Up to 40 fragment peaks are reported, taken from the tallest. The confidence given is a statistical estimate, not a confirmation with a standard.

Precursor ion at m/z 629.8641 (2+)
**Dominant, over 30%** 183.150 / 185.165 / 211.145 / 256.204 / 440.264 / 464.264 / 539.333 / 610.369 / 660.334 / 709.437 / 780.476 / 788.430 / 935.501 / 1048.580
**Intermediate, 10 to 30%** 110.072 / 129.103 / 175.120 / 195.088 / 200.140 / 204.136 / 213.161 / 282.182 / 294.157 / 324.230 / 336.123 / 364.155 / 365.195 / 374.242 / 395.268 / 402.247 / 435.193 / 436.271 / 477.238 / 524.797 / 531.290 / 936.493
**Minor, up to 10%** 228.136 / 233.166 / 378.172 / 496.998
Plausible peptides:
* PIIFKEENLR (confident, 99%)
PTMs: none
Molecular formula: C58H95N15O16
Explained intensity: 40%
Backbone bonds with an ion: 7 of 9
Source protein: Small ribosomal subunit protein mS22 (MRPS22, P82650)
Species: Homo sapiens
Observed mass: 1257.714 Da
Order taken from the database: P1-I2, N8-L9
Fragment ions: 935.501 = y7, 211.145 = b2, 183.150 = a2, 1048.580 = y8, 788.430 = y6, 660.334 = y5, 531.290 = y4, 524.797 = y8++, 324.230 = b3, 402.247 = y3, 175.120 = y1

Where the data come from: Sample organism: Homo sapiens. Fragmentation | HCD.